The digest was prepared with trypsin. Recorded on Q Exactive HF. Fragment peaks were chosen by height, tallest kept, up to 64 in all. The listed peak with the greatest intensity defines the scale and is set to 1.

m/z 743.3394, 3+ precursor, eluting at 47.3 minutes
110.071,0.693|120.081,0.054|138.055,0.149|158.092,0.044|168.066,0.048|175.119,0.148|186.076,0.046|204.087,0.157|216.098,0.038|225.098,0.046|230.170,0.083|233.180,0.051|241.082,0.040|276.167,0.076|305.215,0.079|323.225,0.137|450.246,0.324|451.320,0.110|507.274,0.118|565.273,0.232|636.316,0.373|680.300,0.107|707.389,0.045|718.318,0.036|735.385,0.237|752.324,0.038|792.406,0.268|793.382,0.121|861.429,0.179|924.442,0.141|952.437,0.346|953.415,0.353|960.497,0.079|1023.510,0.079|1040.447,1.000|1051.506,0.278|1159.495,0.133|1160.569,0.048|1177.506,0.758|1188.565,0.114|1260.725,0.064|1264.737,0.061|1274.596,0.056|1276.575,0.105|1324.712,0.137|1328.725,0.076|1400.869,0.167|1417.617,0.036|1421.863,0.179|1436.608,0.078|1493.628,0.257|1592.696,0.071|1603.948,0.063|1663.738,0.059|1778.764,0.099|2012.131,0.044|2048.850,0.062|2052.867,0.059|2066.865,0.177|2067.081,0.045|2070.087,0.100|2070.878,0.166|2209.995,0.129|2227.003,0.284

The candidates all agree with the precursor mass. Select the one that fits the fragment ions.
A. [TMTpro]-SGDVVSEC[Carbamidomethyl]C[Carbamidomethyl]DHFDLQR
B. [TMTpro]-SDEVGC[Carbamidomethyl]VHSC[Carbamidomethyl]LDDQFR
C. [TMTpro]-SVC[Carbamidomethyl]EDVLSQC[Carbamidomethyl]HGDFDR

B = [TMTpro]-SDEVGC[Carbamidomethyl]VHSC[Carbamidomethyl]LDDQFR.

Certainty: 0.99
Annotated peaks:
175.12  y1 +R
450.25  y3 +QF
565.27  y4 +D
680.30  y5 +D
793.38  y6 +L
953.42  y7 +C[Carbamidomethyl]
1040.45  y8 +S
1177.51  y9 +H
1276.58  y10 +V
1436.61  y11 +C[Carbamidomethyl]
1493.63  y12 +G
1592.70  y13 +V
507.27  b2 +[TMTpro]-SD
636.32  b3 +E
735.39  b4 +V
792.41  b5 +G
952.44  b6 +C[Carbamidomethyl]
1051.51  b7 +V
1188.57  b8 +H
718.32  b10^2 +SC[Carbamidomethyl]
1663.74  b12 +LD
1778.76  b13 +D
158.09  y1-17
1159.50  y9-18
1417.62  b10-18
707.39  a4
924.44  a6
1023.51  a7
1160.57  a8
225.10  HS internal
110.07  Imm-H
120.08  Imm-F
305.22  whole tag